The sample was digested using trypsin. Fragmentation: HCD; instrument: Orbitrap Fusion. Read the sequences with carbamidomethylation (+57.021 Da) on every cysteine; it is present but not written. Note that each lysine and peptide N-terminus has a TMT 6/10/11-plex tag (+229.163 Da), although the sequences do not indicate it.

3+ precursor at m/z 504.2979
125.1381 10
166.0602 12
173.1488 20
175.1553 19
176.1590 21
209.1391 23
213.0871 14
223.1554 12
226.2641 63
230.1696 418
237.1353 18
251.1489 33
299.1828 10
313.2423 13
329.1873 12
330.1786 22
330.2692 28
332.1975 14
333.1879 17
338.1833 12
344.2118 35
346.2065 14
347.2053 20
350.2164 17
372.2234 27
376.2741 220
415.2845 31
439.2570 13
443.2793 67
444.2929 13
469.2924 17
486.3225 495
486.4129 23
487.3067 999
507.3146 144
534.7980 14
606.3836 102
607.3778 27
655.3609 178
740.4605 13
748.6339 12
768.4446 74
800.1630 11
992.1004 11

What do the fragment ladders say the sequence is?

Precursor at m/z 504.2979 and 3+, hence neutral mass 1509.872 Da.

Starting from water plus a proton (19.018), the y series reads from the C-terminus:
y1 376.2741: +357.2563 = K(+229.16)
y2 507.3146: +131.0405 = M
y3 606.3836: +99.0690 = V
MH+ exceeds the last y ion by 904.50, corresponding to a stretch of undetermined residues

b series (read from the N-terminus; start 1.007, a proton):
b1 344.2118: +343.2045 = N with the terminal +229.16
b2 443.2793: +99.0675 = V
b4 655.3609: +212.0816 = possibly D + P (order not shown)
b5 768.4446: +113.0837 = L/I

b 768.4446 plus y 606.3836 differs from the neutral mass plus two protons by 137.06 = H

Partial sequence: NV[gap 212.0816]LHVMK. L is written for L/I.

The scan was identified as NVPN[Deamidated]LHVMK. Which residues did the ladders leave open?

212.0816 Da is PN[Deamidated], whose residues add up to 212.080.
Whole peptide: calculated 1509.874 Da, measured 1509.872.

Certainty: 98%
Fragment matches: whole tag at 230.1696, b1 at 344.2118, int. LHV at 350.2164, y4(2+) at 372.2234, y1 at 376.2741, a2 at 415.2845, b2 at 443.2793, y2 at 507.3146, y3 at 606.3836, b4 at 655.3609, b5 at 768.4446